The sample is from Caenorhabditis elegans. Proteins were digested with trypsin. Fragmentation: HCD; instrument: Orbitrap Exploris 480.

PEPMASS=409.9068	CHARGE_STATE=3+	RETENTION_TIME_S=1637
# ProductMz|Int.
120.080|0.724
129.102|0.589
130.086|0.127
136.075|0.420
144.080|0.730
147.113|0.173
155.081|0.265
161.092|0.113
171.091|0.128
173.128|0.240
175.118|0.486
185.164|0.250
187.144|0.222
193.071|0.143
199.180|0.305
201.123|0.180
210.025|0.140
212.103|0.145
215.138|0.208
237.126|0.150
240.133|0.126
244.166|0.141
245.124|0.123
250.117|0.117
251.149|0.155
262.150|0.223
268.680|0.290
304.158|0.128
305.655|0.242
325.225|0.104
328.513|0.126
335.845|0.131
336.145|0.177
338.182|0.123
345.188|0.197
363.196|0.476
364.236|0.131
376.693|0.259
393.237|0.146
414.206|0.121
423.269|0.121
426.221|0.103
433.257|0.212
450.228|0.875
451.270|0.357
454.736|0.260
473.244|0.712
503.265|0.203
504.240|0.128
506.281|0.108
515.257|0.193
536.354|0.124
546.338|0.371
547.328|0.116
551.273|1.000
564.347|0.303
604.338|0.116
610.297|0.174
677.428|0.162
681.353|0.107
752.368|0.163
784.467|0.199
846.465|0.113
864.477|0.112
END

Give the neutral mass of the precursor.
Neutral mass: 1226.699 Da; formula: (m/z − 1.00728) × 3.

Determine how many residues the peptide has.
The peptide has 11 residues.

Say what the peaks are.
{"y5": 551.273, "y4": 450.228, "y1": 175.118, "y3": 363.196, "b5-H2O": 546.338, "b4": 451.270, "a2": 199.180, "b5": 564.347, "y2": 262.150, "b8²⁺": 433.257, "y3-H2O": 345.188, "b6": 677.428, "b3": 364.236, "a5": 536.354, "internal LHS": 338.182, "y2-NH3": 245.124, "a4": 423.269, "y8-H2O": 846.465, "y8": 864.477}

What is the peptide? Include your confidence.
ILHSILTSTSR
ID confidence: 99%
Alternatives: nothing close